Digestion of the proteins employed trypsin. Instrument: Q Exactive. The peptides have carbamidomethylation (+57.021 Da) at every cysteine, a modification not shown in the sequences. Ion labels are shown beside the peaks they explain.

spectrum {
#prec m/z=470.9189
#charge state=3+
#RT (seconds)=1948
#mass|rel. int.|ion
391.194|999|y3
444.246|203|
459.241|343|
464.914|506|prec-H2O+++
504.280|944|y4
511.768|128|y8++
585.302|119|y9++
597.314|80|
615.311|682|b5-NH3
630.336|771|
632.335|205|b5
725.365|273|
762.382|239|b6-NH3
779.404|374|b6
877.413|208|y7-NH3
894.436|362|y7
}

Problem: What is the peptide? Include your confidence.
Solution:
- QLFKDFQISER | 99%

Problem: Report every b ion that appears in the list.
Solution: b5 and b6.

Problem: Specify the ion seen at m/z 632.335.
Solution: The annotation at m/z 632.335 is b5, which stands for the first 5 residues (QLFKD), charge 1+.

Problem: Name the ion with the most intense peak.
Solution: m/z 391.194 is identified as y3, representing the last 3 residues (SER), charge 1+.